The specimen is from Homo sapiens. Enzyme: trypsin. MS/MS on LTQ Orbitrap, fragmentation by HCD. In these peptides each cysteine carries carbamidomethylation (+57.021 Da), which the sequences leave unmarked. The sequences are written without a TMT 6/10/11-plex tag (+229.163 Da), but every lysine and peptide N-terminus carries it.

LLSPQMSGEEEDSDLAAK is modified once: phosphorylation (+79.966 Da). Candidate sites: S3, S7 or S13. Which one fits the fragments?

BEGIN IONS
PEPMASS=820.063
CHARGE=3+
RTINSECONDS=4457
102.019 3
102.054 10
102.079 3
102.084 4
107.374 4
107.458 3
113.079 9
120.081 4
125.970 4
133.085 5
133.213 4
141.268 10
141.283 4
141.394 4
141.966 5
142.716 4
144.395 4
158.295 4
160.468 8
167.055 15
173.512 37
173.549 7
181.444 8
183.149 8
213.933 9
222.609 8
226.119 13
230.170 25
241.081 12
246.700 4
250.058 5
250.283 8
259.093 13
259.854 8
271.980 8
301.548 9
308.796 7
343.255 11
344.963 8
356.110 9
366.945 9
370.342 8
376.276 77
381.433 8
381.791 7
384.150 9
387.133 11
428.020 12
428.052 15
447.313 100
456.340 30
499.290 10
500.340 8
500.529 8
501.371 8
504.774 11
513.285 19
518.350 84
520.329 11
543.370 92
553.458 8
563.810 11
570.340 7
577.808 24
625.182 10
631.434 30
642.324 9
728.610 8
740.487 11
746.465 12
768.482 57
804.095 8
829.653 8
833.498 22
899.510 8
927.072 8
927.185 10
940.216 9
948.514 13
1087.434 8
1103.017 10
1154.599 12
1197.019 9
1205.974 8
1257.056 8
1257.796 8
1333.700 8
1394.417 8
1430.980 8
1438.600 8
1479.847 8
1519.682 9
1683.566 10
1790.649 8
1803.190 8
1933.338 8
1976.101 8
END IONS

b3 at 543.370 and b5 at 768.482 can be explained by S7 but not by S3. The site that agrees with y6 at 833.498 and y7 at 948.514 is S7 and not S13. It sits on S7: LLSPQMS(+79.97)GEEEDSDLAAK.

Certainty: near certain
Peak identities: imm. E = 102.054, int(PQ) = 226.119, whole tag = 230.170, int(EE-H2O) = 241.081, int(EE) = 259.093, b1 = 343.255, y1 = 376.276, y2 = 447.313, b2 = 456.340, y3-H2O = 500.340, y3 = 518.350, b3 = 543.370, y4 = 631.434, a5 = 740.487, y5 = 746.465, b5 = 768.482, y6 = 833.498, y7 = 948.514, b9-H3PO4 = 1154.599